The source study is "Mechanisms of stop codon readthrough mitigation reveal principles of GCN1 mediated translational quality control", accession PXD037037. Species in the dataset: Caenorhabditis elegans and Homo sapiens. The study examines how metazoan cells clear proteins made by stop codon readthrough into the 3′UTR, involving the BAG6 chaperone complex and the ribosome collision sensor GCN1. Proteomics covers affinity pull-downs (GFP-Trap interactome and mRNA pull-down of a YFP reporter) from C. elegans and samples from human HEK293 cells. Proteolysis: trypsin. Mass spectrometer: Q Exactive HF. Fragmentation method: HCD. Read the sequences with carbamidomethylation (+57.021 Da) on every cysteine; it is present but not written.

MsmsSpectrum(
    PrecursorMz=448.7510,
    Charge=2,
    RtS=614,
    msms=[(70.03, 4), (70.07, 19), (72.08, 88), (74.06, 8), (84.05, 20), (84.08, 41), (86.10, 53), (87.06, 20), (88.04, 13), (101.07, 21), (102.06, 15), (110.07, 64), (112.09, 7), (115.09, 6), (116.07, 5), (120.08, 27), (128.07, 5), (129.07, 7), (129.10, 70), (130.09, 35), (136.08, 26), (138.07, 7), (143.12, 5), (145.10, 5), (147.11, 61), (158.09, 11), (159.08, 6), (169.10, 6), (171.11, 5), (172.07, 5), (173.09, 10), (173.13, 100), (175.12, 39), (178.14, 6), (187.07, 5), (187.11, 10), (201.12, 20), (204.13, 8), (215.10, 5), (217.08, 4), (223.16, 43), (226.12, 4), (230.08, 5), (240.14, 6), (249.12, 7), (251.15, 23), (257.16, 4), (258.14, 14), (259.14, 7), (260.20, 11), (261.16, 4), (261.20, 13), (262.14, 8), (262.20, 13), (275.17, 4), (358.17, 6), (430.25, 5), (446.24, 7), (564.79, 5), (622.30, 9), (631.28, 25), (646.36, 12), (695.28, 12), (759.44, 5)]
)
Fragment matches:
y(1)	147.11
y(2)	275.17
y(4)	446.24
y(6)	646.36
y(7)	759.44
b(2)	251.15
y(1)-H2O	129.10
y(1)-NH3	130.09
y(2)-H2O	257.16
y(2)-NH3	258.14
a(2)	223.16
Imm-V	72.08
Imm-T	74.06
Imm-Q-NH3	84.05
Imm-K-NH3	84.08
Imm-L/I	86.10
Imm-N	87.06
Imm-Q	101.07
Imm-H	110.07
Proposed peptides:
- HITVNGQK [almost certain]
Elemental formula: C38H65N13O12; Monoisotopic mass: 895.4876 Da; Cleavages seen: 5 of 7; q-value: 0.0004; Protein match: Putative metallophosphoesterase F40B5.2 (F40B5.2, Q09320); Measured neutral mass: 895.487 Da